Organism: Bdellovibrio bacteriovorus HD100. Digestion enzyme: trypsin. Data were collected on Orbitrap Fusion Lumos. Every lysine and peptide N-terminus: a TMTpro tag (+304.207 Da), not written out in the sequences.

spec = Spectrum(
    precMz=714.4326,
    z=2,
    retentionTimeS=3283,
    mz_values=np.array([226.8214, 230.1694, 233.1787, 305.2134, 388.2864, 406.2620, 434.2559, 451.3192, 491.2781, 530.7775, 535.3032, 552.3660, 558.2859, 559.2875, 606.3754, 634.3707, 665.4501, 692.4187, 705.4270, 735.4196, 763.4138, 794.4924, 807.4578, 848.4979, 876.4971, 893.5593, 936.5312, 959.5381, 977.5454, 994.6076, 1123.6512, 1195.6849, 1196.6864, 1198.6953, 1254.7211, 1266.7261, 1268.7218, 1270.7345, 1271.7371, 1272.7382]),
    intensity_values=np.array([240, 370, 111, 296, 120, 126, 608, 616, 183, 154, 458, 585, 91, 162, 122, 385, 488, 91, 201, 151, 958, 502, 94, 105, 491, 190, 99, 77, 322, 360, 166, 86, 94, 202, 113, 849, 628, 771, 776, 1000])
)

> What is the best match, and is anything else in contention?
1) ETVELTK	almost certain, 99%

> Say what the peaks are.
305.2134 -> cleaved tag, 406.2620 -> a1, 434.2559 -> b1, 451.3192 -> y1, 535.3032 -> b2, 552.3660 -> y2, 606.3754 -> a3, 634.3707 -> b3, 665.4501 -> y3, 705.4270 -> parent-H2O++, 735.4196 -> a4, 763.4138 -> b4, 794.4924 -> y4, 848.4979 -> a5, 876.4971 -> b5, 893.5593 -> y5, 959.5381 -> b6-H2O, 977.5454 -> b6, 994.6076 -> y6

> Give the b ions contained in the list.
b1, b2, b3, b4, b5 and b6.

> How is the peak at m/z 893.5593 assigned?
At m/z 893.5593 the ion is y5, which denotes the last 5 residues (VELTK), charge 1+.

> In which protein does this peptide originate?
Alkyl hydroperoxide reductase, subunit F (ahpF, Q6MK91), residues 462 to 468.

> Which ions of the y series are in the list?
y1, y2, y3, y4, y5 and y6.